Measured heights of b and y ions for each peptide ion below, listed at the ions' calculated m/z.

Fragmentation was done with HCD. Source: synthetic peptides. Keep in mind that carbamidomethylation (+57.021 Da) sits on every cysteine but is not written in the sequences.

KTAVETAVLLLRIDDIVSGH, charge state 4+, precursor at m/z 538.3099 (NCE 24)
156.077 4 y1
200.103 2 y4^2
213.098 2 y2
256.645 1 y5^2
265.153 1 b5^2
300.130 8 y3
301.187 1 b3
315.676 2 b6^2
351.195 8 b7^2
399.199 13 y4
400.255 3 b4
400.729 11 b8^2
413.235 3 y11^3
450.930 13 y12^3
457.271 8 b9^2
483.952 8 y13^3
506.265 7 y9^2
512.283 3 y5
513.813 3 b10^2
529.298 5 b5
541.314 1 y15^3
546.986 1 b15^3
562.807 56 y10^2
570.355 1 b11^2
584.328 1 y16^3
619.349 94 y11^2
627.310 2 y6
630.346 9 b6
648.406 2 b12^2
675.891 100 y12^2
701.383 40 b7
704.948 1 b13^2
725.425 31 y13^2
742.337 2 y7
760.943 5 y14^2
762.461 1 b14^2
800.451 32 b8
811.467 3 y15^2
819.975 15 b15^2
855.421 1 y8
876.517 6 b16^2
913.535 11 b9

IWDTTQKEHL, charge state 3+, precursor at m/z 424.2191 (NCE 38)
132.102 65 y1
269.161 100 y2
378.206 8 y6^2
398.203 33 y3
526.298 33 y4
654.357 9 y5
755.405 20 y6
856.452 21 y7
971.479 14 y8

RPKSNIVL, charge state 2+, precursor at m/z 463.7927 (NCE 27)
132.102 16 y1
231.170 44 y2
254.161 14 b2
292.169 5 b5^2
348.711 82 b6^2
382.256 10 b3
398.245 95 b7^2
469.288 4 b4
583.331 24 b5
673.424 1 y6
696.415 100 b6
770.477 2 y7
795.484 26 b7

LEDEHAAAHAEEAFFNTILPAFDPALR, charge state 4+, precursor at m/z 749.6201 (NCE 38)
175.119 16 y1
443.743 21 y8^2
456.293 100 y4
487.720 7 b9^2
523.239 4 b10^2
571.320 5 y5
587.760 8 b11^2
652.281 25 b12^2
687.800 73 b13^2
718.388 12 y6
761.334 37 b14^2
789.425 17 y7
834.868 12 b15^2
886.478 83 y8
891.890 17 b16^2
974.433 6 b9
999.562 13 y9
1374.592 6 b13
1521.661 5 b14

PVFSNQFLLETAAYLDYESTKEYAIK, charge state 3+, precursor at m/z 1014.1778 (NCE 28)
147.113 54 y1
197.128 67 b2
260.197 29 y2
344.197 32 b3
494.297 26 y4
545.272 20 b5
673.330 35 b6
730.369 37 y12^2
751.435 19 y6
811.901 24 y13^2
820.399 22 b7
847.420 22 y14^2
933.462 90 y16^2
933.483 90 b8
939.515 42 y8
997.983 35 y17^2
1054.525 40 y18^2
1068.557 31 y9
1111.067 43 y19^2
1175.609 28 b10
1184.602 42 y20^2
1231.620 74 y10
1248.631 30 y21^2
1346.647 100 y11
1418.731 24 b13
1422.703 27 y24^2
1459.731 57 y12
1622.795 29 y13
1693.832 28 y14

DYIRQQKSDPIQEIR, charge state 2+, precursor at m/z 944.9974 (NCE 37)
175.119 21 y1
279.098 10 b2
288.203 23 y2
392.182 2 b3
417.246 3 y3
510.267 2 b8^2
545.304 3 y4
548.283 8 b4
567.781 3 b9^2
616.307 2 b10^2
672.849 2 b11^2
676.341 2 b5
749.410 1 y12^2
755.441 100 y6
804.400 4 b6
870.468 2 y7
887.484 18 y14^2
932.495 2 b7
957.500 4 y8
1019.527 11 b8
1085.595 3 y9
1134.554 41 b9
1213.654 2 y10
1341.712 3 y11

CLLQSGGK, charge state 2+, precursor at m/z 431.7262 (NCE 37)
147.113 37 y1
204.134 24 y2
261.156 35 y3
274.122 16 b2
348.188 100 y4
387.206 4 b3
476.246 26 y5
589.330 60 y6
702.414 8 y7

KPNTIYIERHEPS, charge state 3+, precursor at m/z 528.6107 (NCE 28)
106.050 5 y1
203.103 79 y2
226.155 3 b2
313.156 12 y5^2
332.145 2 y3
340.198 1 b3
359.200 2 b6^2
377.678 2 y6^2
434.220 2 y7^2
441.246 3 b4
469.204 1 y4
515.751 3 y8^2
554.330 8 b5
558.314 5 b9^2
572.293 1 y9^2
622.817 3 y10^2
625.305 4 y5
626.844 22 b10^2
679.839 10 y11^2
691.365 100 b11^2
717.393 8 b6
728.365 66 y12^2
754.348 9 y6
830.477 1 b7
867.432 5 y7
959.520 1 b8
1030.495 6 y8
1143.579 1 y9

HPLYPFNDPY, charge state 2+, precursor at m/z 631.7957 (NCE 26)
182.081 3 y1
235.119 8 b2
279.134 100 y2
304.663 3 b5^2
348.203 3 b3
378.197 1 b6^2
394.161 14 y3
435.219 2 b7^2
492.732 5 b8^2
508.204 1 y4
511.266 28 b4
541.259 6 b9^2
608.319 1 b5
752.325 9 y6
755.388 7 b6
869.430 13 b7
915.388 1 y7
984.457 55 b8
1081.510 1 b9